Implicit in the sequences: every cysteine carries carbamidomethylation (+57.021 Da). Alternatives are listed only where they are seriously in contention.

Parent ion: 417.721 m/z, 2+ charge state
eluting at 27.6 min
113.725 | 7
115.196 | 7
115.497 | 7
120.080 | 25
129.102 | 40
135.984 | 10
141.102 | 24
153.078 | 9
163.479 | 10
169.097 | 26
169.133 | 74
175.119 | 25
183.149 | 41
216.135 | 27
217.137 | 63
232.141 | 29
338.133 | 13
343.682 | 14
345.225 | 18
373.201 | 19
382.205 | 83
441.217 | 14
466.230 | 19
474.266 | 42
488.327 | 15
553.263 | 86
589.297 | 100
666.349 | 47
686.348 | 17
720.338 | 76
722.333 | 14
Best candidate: APLSKFGD
P(correct): 0.99
Competing matches: none
Mods: none
Chemical formula: C38H59N9O12
Calculated mass: 833.4283 Da
Matched intensity: 34%
Bonds covered: 5 of 7
Protein match: Protein HEXIM1 (HEXIM1, O94992)
Location: 352-359
Protein's organism: Homo sapiens
Precursor neutral mass: 833.427 Da
Stretches of unproven order: F6-D8
Assignments: 120.080: imm(F), 141.102: a2, 169.097: b2, 338.133: y3, 373.201: y7-H2O^2+, 382.205: y7^2+, 466.230: y4, 553.263: y5, 666.349: y6

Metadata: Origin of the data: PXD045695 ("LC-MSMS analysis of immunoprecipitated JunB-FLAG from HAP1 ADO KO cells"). Material from Homo sapiens was analysed. The sample: strain: HAP1; material: cells; genotype: ADO knockout, transfected with JUNB-FLAG plasmid; health: chronic myelogenous leukemia derived cell line; treatment: non-targeting control siRNA; dose: 25 nM siRNA; medium: IMDM; extract: JUNB-FLAG immunoprecipitation (Flag-Trap), Arg-C digest. Measured on Orbitrap Eclipse (HCD).